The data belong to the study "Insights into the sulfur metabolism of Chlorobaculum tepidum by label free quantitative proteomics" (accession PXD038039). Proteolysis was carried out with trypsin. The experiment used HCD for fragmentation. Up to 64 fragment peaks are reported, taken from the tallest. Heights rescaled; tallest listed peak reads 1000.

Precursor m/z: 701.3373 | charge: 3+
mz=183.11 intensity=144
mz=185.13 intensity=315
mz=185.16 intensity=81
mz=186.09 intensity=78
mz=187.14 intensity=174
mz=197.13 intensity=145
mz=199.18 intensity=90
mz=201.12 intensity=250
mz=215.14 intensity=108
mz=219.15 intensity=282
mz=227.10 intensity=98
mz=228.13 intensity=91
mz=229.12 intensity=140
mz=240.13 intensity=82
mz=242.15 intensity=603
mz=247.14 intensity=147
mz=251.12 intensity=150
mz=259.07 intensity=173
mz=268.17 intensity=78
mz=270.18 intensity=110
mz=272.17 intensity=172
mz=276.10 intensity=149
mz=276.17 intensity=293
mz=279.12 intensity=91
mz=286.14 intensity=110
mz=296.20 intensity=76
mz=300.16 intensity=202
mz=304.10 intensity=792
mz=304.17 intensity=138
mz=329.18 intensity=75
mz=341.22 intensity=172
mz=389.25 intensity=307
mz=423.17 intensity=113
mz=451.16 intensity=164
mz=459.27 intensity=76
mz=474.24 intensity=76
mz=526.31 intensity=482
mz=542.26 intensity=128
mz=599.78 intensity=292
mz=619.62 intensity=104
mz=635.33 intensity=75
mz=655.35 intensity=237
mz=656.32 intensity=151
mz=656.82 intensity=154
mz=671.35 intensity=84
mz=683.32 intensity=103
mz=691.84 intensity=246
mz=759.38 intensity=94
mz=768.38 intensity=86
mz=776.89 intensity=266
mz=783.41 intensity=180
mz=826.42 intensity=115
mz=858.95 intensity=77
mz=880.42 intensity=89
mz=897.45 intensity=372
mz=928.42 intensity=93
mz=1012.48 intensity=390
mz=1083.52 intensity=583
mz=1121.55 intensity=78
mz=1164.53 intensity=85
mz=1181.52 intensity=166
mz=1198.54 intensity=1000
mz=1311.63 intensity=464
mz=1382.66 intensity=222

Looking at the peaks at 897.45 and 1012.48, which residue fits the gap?
The gap amounts to 115.03; the matching residue is aspartate (D) at residue mass 115.03.

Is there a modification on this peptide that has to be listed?
Nope.

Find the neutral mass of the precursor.
2100.990 Da, the result of (m/z minus 1.00728) times 3.

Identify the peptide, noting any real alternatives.
DGMFVGLALDADNQEHLTR
Posterior probability: 0.99

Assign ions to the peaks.
1198.54 (y10), 304.10 (b3), 242.15 (int GLA), 1083.52 (y9), 526.31 (y4), 1311.63 (y11), 1012.48 (y8), 897.45 (y7), 185.13 (int LA), 389.25 (y3), 276.17 (y2), 599.78 (y10^2), 219.15 (int FV-28), 776.89 (y14^2), 201.12 (int LD-28), 691.84 (y12^2), 655.35 (y5), 1382.66 (y12), 300.16 (int ALD), 783.41 (y6), 187.14 (int LT-28), 341.22 (int VGLA), 1181.52 (y10-17), 451.16 (b4), 656.82 (y11^2 13C), 656.32 (y11^2), 251.12 (int MF-28), 276.10 (a3), 247.14 (int FV), 197.13 (int LT-18), 229.12 (int LD), 304.17 (int FVG), 542.26 (y9^2), 826.42 (y15^2), 423.17 (a4), 270.18 (int VGL), 215.14 (int LT), 683.32 (y12-17^2), 279.12 (int MF), 880.42 (y7-17), 768.38 (y14-17^2)